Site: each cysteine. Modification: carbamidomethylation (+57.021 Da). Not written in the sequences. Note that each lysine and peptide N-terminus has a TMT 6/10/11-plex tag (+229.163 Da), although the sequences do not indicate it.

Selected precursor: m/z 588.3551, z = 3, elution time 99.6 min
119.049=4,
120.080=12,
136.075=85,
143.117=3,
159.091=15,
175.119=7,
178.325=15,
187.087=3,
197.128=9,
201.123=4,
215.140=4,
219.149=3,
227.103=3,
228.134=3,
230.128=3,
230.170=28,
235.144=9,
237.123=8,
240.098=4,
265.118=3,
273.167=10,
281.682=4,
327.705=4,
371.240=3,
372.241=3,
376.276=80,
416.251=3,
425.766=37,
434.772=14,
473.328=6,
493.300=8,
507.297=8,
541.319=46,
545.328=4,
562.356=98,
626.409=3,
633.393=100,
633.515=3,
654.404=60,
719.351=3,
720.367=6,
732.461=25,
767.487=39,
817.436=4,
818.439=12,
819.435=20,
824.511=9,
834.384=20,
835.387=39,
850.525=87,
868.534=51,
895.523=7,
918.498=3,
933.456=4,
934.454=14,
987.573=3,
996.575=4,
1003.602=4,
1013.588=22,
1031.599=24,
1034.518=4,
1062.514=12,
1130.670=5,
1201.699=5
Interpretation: PVDILTYVAWK
Estimated confidence: 99%
Alternatives: none
Formula: C80[13C]8H137N15[15N]2O20; Mass error: -0.0 ppm; Intensity explained: 73%; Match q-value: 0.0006; Neutral mass: 1762.043 Da
Identified fragments:
119.049=4 <unassigned>,
120.080=12 <unassigned>,
136.075=85 <immonium Y>,
143.117=3 <unassigned>,
159.091=15 <immonium W>,
175.119=7 <unassigned>,
178.325=15 <unassigned>,
187.087=3 <unassigned>,
197.128=9 <internal LT-H2O>,
201.123=4 <unassigned>,
215.140=4 <internal LT>,
219.149=3 <unassigned>,
227.103=3 <unassigned>,
228.134=3 <unassigned>,
230.128=3 <unassigned>,
230.170=28 <cleaved tag>,
235.144=9 <unassigned>,
237.123=8 <internal TY-CO>,
240.098=4 <unassigned>,
265.118=3 <internal TY>,
273.167=10 <y(2)-NH3^2>,
281.682=4 <y(2)^2>,
327.705=4 <unassigned>,
371.240=3 <unassigned>,
372.241=3 <unassigned>,
376.276=80 <y(1)>,
416.251=3 <unassigned>,
425.766=37 <unassigned>,
434.772=14 <unassigned>,
473.328=6 <unassigned>,
493.300=8 <unassigned>,
507.297=8 <unassigned>,
541.319=46 <b(3)>,
545.328=4 <y(2)-NH3>,
562.356=98 <y(2)>,
626.409=3 <a(4)>,
633.393=100 <y(3)>,
633.515=3 <unassigned>,
654.404=60 <b(4)>,
719.351=3 <unassigned>,
720.367=6 <unassigned>,
732.461=25 <y(4)>,
767.487=39 <b(5)>,
817.436=4 <unassigned>,
818.439=12 <unassigned>,
819.435=20 <unassigned>,
824.511=9 <unassigned>,
834.384=20 <unassigned>,
835.387=39 <unassigned>,
850.525=87 <b(6)-H2O>,
868.534=51 <b(6)>,
895.523=7 <y(5)>,
918.498=3 <unassigned>,
933.456=4 <unassigned>,
934.454=14 <unassigned>,
987.573=3 <unassigned>,
996.575=4 <y(6)>,
1003.602=4 <a(7)>,
1013.588=22 <b(7)-H2O>,
1031.599=24 <b(7)>,
1034.518=4 <unassigned>,
1062.514=12 <unassigned>,
1130.670=5 <b(8)>,
1201.699=5 <b(9)>

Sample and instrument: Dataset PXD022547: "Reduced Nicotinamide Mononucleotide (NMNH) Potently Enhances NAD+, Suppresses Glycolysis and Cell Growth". Sample origin: Homo sapiens. Experimental condition: material: cultured cells. Protease: trypsin. Measured on Orbitrap Fusion Lumos (HCD).